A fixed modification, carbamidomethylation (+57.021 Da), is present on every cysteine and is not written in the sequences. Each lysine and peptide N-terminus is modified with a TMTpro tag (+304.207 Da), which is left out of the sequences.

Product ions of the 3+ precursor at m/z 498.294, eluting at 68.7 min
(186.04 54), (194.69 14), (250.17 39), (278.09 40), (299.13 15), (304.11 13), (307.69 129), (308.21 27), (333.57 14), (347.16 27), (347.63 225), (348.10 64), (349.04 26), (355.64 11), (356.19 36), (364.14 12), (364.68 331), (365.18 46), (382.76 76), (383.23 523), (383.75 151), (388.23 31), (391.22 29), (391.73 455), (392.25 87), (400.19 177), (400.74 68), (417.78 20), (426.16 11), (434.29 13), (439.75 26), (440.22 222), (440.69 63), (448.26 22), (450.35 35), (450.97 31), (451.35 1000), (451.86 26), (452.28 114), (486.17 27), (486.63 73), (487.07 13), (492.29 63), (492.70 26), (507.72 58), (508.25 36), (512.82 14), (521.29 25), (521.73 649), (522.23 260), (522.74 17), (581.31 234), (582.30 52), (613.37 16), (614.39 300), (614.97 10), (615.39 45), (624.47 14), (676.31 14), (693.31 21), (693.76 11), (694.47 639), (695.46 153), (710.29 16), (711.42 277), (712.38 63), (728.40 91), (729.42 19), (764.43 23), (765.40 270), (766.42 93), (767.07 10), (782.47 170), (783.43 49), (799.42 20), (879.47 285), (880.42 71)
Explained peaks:
307.69 → y2^2
364.68 → y3^2
383.23 → b4^2
400.19 → y4^2
440.22 → b5^2
451.35 → y1
521.73 → b6^2
581.31 → b2
582.30 → b2+i
614.39 → y2
694.47 → b3
695.46 → b3+i
711.42 → y3-NH3
712.38 → y3-NH3+i
728.40 → y3
729.42 → y3+i
765.40 → b4
766.42 → b4+i
782.47 → y4-NH3
783.43 → y4-NH3+i
799.42 → y4
879.47 → b5
880.42 → b5+i
Peptide call: EFIANYK
Confidence in the match: 99%
Not ruled out: none
Modifications: only the fixed ones | Chemical formula: C58[13C]14H111N11[15N]4O18 | Share of listed intensity explained: 68% | Cleavages seen: 5 of 6 | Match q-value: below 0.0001 | Protein's organism: Streptomyces formicae | Measured neutral mass: 1491.860 Da | Stretches of unproven order: E1-F2

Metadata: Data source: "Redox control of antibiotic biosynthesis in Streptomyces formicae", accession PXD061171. The sample was taken from Streptomyces formicae. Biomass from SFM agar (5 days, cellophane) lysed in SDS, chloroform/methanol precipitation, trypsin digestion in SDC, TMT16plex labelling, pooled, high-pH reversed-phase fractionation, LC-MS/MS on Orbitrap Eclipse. Experimental condition: material: whole-cell biomass; medium: SFM agar; time: 5 days growth. Protease: trypsin. How were the spectra acquired? On Orbitrap Eclipse, using CID. Fragment tolerance: 0.5 m/z.